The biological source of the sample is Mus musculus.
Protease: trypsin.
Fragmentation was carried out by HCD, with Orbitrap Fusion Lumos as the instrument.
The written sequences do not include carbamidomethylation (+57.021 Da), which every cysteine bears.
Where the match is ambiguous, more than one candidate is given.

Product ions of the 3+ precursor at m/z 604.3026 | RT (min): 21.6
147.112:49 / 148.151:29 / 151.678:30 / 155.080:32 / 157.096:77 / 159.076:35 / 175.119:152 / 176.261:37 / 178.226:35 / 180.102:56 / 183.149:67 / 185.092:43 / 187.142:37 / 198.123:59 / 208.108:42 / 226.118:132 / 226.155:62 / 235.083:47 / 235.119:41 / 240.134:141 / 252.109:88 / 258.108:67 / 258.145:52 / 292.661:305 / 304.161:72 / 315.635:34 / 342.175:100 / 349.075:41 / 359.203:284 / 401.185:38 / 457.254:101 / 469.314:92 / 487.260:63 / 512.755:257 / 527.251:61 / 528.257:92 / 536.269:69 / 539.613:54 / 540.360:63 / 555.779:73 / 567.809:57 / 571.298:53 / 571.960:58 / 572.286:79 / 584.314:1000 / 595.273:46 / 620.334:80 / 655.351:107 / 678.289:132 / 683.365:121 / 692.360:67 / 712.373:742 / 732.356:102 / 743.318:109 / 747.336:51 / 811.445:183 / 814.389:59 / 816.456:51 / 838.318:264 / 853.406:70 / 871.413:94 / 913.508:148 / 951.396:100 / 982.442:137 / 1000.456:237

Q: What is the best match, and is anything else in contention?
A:
- EKPLSGGDSEVGAPQPSR, probability 99%

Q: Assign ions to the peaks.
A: VG internal 157.096 | y1 175.119 | PS internal 185.092 | PQ-CO internal 198.123 | PQ internal 226.118 | KP internal 226.155 | b2-H2O 240.134 | b2 258.145 | y5^2 292.661 | y3-NH3 342.175 | y3 359.203 | y4 487.260 | y5 584.314 | y6 655.351 | y7 712.373 | y8 811.445 | b9-H2O 853.406 | b9 871.413 | b10-H2O 982.442 | b10 1000.456